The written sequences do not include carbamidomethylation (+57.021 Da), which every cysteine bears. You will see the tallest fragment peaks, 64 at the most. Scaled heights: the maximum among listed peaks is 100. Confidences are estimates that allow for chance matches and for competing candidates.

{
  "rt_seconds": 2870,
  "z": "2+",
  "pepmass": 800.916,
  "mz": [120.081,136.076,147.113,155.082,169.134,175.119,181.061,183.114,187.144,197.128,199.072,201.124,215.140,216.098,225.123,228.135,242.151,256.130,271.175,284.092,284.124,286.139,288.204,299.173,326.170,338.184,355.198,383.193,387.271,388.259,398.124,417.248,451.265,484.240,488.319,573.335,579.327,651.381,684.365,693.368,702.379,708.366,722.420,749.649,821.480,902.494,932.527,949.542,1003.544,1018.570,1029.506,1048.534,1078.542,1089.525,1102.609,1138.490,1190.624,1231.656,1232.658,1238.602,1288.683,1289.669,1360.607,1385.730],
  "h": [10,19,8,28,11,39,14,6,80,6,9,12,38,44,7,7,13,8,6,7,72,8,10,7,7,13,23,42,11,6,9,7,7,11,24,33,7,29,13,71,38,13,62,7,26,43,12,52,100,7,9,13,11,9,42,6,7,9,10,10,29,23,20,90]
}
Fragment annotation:
175.119 → y1
199.072 → b2-NH3
216.098 → b2
284.124 → int(PGE)
286.139 → int(GEV)
383.193 → int(PGEV)
417.248 → y3
484.240 → int(PGEVT)
573.335 → y5
684.365 → y6-H2O
693.368 → y13++
702.379 → y6
902.494 → y8
1003.544 → y9
1102.609 → y10
1231.656 → y11
1232.658 → y11 iso1
1288.683 → y12
1385.730 → y13
Match: SQPGEVTTVEGVLER
Assignment confidence: confident, 99%
Modifications: none
Elemental formula: C67H113N19O26
Calculated mass: 1599.8104 Da
Order taken from the database: S1-Q2, T8-V9, G11-V12, L13-E14

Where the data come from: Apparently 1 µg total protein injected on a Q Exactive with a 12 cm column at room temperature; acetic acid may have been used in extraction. Protein digestion was performed with trypsin. The fragmentation method was HCD.